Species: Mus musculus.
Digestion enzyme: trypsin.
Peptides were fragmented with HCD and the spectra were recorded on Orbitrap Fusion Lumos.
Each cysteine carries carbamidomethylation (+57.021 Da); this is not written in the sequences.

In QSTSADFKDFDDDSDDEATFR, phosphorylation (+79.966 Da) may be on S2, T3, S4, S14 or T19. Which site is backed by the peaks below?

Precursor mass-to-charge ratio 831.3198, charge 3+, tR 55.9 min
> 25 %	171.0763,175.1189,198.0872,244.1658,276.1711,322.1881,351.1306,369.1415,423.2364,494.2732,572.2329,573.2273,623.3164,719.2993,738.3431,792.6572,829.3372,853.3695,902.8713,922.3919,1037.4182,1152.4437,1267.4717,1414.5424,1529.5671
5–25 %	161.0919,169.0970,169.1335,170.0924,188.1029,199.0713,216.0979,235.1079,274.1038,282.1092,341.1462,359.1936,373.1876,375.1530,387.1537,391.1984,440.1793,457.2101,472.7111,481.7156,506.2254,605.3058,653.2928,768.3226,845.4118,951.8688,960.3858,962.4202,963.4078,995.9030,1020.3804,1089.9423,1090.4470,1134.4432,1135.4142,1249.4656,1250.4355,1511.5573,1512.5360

When tested against y4 at 494.2732, y5 at 623.3164 and y6 at 738.3431, the placement at S14 holds and the placement at T19 does not. Putting the modification on S14 matches y8 at 1020.3804, y10 at 1250.4355 and y12 at 1512.5360; putting it on S4 does not. ion(s): y8 at 1020.3804, y10 at 1250.4355 and y12 at 1512.5360 | fits: S14 | does not fit: T3. The location is S14: QSTSADFKDFDDDS(+79.97)DDEATFR.

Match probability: 0.99
Explained peaks:
| m/z | ion |
|---|---|
| 175.1189 | y1 |
| 322.1881 | y2 |
| 423.2364 | y3 |
| 494.2732 | y4 |
| 623.3164 | y5 |
| 738.3431 | y6 |
| 853.3695 | y7 |
| 1020.3804 | y8 |
| 1135.4142 | y9 |
| 1250.4355 | y10 |
| 1512.5360 | y12 |
| 951.8688 | y15^2+ |
| 216.0979 | b2 |
| 605.3058 | y5-H2O |
| 922.3919 | y8-H3PO4 |
| 1037.4182 | y9-H3PO4 |
| 1152.4437 | y10-H3PO4 |
| 1267.4717 | y11-H3PO4 |
| 1414.5424 | y12-H3PO4 |
| 1529.5671 | y13-H3PO4 |
| 829.3372 | y14-H3PO4^2+ |
| 902.8713 | y15-H3PO4^2+ |
| 960.3858 | y16-H3PO4^2+ |
| 995.9030 | y17-H3PO4^2+ |
| 1089.9423 | y19-H3PO4^2+ |
| 198.0872 | b2-H2O |
| 199.0713 | b2-NH3 |
| 387.1537 | b4-NH3 |
| 457.2101 | b5-H2O |
| 572.2329 | b6-H2O |
| 719.2993 | b7-H2O |
| 962.4202 | b9-H2O |
| 963.4078 | b9-NH3 |
| 481.7156 | b9-H2O^2+ |
| 188.1029 | a2 |
| 274.1038 | SAD internal |
| 276.1711 | FK internal |
| 375.1530 | TSAD internal |
| 391.1984 | DFK internal |
| 506.2254 | DFKD internal |
| 1090.4470 | y19-H3PO4^2+ isotope |